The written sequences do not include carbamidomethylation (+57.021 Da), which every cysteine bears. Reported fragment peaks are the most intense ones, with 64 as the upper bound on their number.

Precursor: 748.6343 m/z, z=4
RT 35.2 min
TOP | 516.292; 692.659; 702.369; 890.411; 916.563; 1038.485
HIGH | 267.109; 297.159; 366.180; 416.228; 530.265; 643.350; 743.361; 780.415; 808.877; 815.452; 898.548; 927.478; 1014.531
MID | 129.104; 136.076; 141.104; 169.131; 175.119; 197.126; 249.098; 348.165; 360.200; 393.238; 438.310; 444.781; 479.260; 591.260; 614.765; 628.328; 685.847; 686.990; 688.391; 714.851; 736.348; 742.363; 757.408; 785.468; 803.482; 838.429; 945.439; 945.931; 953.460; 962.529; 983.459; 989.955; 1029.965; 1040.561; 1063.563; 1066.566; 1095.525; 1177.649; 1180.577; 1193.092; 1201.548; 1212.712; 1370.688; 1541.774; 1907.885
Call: EHVIKPVIPAQYMDDNTIFHLNPSGR
Certainty: high, 99%
Formula: C134H207N37O39S
Precursor error: +0.3 ppm
Bond coverage: 20 of 25
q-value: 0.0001
Species: Actinidia chinensis
Neutral mass: 2990.508 Da
Residues whose order the peaks leave open: E1-H2, P6-V7, N16-T17, P23-G25
Identified fragments: y1 175.119 | y4 416.228 | y5 530.265 | y6 643.350 | y7 780.415 | y8 927.478 | y9 1040.561 | y11²⁺ 628.328 | y12 1370.688 | y12²⁺ 685.847 | y13²⁺ 743.361 | y14²⁺ 808.877 | y15²⁺ 890.411 | y16 1907.885 | y17²⁺ 989.955 | y18²⁺ 1038.485 | y18³⁺ 692.659 | y21²⁺ 1193.092 | y22³⁺ 838.429 | b2 267.109 | b3 366.180 | b4 479.260 | b7 803.482 | b8 916.563 | b11 1212.712 | b12²⁺ 688.391 | y16-H2O²⁺ 945.439 | y16-NH3²⁺ 945.931 | y18-NH3²⁺ 1029.965 | b2-H2O 249.098 | b3-H2O 348.165 | b7-H2O 785.468 | b7-H2O²⁺ 393.238 | b8-H2O 898.548 | internal-PAQ 297.159 | internal-VIKP 438.310 | internal-PAQYM 591.260 | immonium Y 136.076

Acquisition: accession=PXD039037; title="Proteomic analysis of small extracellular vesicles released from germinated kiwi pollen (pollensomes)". Source species: Actinidia chinensis. EVs pelleted by ultracentrifugation (100000 g) from germination medium, lysed in RIPA, S-trap trypsin digestion, RP-HPLC (C18 microflow) on TripleTOF 6600+, data-dependent acquisition (Top 30). The sample: material: extracellular vesicles from pollen; treatment: germinated pollen; medium: germination medium (10% sucrose, boric acid, calcium nitrate). The proteins had been digested by trypsin. Run on TripleTOF 6600.